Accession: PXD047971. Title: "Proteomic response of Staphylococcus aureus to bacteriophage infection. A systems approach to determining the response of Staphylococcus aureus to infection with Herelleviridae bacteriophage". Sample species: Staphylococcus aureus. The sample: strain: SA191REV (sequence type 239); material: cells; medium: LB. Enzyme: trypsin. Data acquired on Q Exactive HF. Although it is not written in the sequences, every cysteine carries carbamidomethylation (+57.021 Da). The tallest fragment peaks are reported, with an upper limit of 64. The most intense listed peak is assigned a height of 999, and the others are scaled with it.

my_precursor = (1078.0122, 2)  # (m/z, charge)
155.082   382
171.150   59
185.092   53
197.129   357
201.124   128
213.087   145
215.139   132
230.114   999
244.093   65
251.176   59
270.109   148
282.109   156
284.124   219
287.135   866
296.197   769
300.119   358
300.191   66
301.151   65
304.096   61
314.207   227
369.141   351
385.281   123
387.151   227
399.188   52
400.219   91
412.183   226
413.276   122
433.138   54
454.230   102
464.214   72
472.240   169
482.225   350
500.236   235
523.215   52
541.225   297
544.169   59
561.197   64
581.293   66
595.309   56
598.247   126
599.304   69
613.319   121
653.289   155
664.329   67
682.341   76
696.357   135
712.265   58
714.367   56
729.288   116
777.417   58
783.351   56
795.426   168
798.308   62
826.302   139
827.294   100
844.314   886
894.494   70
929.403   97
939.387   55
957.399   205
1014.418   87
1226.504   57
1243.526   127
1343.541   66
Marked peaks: 230.114 is y2+ | 287.135 is y3+ | 296.197 is b3-H2O+ | 300.119 is internal PSD | 197.129 is b2-H2O+ | 541.225 is internal PADQE | 500.236 is internal PSDSI | 314.207 is b3+ | 387.151 is internal PSDS | 412.183 is internal PADQ | 284.124 is internal PAD | 282.109 is internal PSD-H2O | 270.109 is y3-NH3+ | 213.087 is y2-NH3+ | 215.139 is b2+ | 1243.526 is y12+ | 598.247 is internal PADQEG | 385.281 is a4+ | 413.276 is b4+ | 400.219 is y4+ | 894.494 is b9-H2O+ | 300.191 is internal TVV | 304.096 is internal GMD | 1226.504 is y12-NH3+ | 433.138 is internal EGMD | 399.188 is internal VPSD
Sequences that fit: {"ITVVPSDSIPADQEGMDIGPN": 0.90}
Formula: C91H147N23O35S | Monoisotopic mass: 2154.0151 Da | Mass error: -2.4 ppm | Share of listed intensity explained: 56% | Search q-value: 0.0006 | Neutral mass: 2154.010 Da | Termini: one end was not made by the enzyme